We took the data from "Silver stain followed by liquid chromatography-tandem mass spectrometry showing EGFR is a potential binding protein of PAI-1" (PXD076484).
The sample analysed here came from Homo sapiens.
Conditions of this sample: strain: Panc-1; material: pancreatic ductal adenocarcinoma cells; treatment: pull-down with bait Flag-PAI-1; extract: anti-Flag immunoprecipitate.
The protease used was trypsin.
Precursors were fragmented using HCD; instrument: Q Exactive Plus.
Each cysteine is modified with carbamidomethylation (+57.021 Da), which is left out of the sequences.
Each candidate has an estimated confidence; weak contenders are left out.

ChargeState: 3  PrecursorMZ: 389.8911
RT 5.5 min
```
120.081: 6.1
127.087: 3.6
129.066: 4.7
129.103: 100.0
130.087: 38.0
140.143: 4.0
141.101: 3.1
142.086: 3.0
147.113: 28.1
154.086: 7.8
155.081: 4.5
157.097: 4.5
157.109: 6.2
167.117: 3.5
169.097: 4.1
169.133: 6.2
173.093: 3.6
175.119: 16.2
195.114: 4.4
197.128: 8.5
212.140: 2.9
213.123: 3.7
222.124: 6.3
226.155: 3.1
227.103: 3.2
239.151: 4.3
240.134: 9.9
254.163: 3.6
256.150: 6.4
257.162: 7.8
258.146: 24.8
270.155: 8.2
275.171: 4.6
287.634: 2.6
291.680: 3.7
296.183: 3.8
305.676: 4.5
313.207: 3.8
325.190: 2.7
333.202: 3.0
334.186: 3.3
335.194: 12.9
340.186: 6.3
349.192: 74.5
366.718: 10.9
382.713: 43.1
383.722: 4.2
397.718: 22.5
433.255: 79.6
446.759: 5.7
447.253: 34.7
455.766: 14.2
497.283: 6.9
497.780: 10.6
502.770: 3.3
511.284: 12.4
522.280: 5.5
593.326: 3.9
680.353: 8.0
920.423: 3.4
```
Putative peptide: RRPEASPVQK (secure, 99%)
Calculated monoisotopic mass: 1166.6520 Da; Cleavages seen: 7 of 9; Taxon: Homo sapiens; Measured neutral mass: 1166.651 Da
Marked peaks: y1-H2O at 129.103 | y1-NH3 at 130.087 | y1 at 147.113 | b2²⁺ at 157.109 | PV-CO internal at 169.133 | PV internal at 197.128 | PE internal at 227.103 | RP internal at 254.163 | y2-H2O at 257.162 | y2-NH3 at 258.146 | b4²⁺ at 270.155 | y2 at 275.171 | b2-NH3 at 296.183 | b5²⁺ at 305.676 | b2 at 313.207 | PVQ internal at 325.190 | b6-H2O²⁺ at 340.186 | b6²⁺ at 349.192 | b7²⁺ at 397.718 | b8²⁺ at 447.253 | y9-H2O²⁺ at 497.283 | b9-NH3²⁺ at 502.770 | b9²⁺ at 511.284 | b4-NH3 at 522.280 | b6-NH3 at 680.353